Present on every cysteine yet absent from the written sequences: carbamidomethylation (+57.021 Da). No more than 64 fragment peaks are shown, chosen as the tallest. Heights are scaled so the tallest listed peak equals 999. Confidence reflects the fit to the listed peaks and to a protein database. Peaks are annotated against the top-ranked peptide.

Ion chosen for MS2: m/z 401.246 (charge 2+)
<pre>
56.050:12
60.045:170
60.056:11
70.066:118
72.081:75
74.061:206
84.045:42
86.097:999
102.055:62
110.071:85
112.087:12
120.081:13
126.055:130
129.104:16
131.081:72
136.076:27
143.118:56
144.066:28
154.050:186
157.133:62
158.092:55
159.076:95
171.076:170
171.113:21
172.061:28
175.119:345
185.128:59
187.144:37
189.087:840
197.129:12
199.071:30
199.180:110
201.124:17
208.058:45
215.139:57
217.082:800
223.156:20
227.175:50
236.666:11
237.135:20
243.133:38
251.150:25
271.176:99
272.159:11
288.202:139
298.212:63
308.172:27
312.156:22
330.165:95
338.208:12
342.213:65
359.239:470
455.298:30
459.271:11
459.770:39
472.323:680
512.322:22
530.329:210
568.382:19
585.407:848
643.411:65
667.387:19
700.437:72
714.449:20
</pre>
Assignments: a1 at 60.045, immonium E-H2O at 84.045, immonium L/I at 86.097, immonium E at 102.055, immonium R-NH3 at 112.087, int LA-CO at 157.133, y1-NH3 at 158.092, y1 at 175.119, int LA at 185.128, a2 at 189.087, b2-H2O at 199.071, int LL-CO at 199.180, int EL-CO at 215.139, b2 at 217.082, int LL at 227.175, y4++ at 236.666, int EL at 243.133, y2-NH3 at 271.176, y2 at 288.202, int LLA at 298.212, b3-H2O at 312.156, b3 at 330.165, y3-NH3 at 342.213, y3 at 359.239, y4-NH3 at 455.298, y4 at 472.323, y5-NH3 at 568.382, y5 at 585.407, y6 at 714.449
ID: SELLALR
P(correct): 99%
Calculated mass: 800.4756 Da; Matched intensity: 76%; Taxon: Amycolatopsis mediterranei; Neutral mass: 800.477 Da; Stretches of unproven order: none

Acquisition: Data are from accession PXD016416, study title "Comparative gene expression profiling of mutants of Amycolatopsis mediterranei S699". Species of origin: Amycolatopsis mediterranei S699. Sample conditions: material: cells. Digestion: trypsin. The measurements were made on Q Exactive.